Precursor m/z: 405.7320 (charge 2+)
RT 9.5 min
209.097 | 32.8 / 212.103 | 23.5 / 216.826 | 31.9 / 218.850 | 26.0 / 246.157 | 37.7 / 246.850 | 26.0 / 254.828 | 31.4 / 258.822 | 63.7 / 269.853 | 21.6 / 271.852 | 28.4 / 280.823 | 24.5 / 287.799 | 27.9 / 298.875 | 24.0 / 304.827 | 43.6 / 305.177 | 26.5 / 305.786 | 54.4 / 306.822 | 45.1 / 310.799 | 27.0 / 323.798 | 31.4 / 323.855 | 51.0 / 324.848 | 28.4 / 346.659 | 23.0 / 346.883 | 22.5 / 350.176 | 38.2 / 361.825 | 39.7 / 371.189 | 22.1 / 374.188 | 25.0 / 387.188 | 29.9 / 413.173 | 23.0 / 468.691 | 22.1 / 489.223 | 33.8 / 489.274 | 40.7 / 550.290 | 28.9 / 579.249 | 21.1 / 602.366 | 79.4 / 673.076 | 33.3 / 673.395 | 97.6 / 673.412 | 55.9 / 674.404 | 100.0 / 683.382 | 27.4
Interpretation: HALKDAR
Certainty: 95%
Next best: none close
Theoretical neutral mass: 809.4508 Da; Share of listed intensity explained: 17%; Bond coverage: 4 of 6; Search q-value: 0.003; Protein: Keratin, type II cytoskeletal 2 epidermal (KRT2, P35908); Taxon: Homo sapiens; Precursor neutral mass: 809.449 Da; Cleavage: one end was not made by the enzyme; Order not shown by the fragments: K4-D5, A6-R7
Peak annotations: 246.157 is y(2) +AR; 489.274 is y(4) +KD; 602.366 is y(5) +L; 673.395 is y(6) +A

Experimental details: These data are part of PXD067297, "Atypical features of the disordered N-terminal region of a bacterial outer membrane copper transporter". Taxon: Caulobacter vibrioides NA1000. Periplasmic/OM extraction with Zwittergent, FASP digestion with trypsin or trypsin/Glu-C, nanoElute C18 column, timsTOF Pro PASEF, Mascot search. Experimental condition: strain: NA1000; medium: PYE. Proteolysis: trypsin. The data come from timsTOF Pro.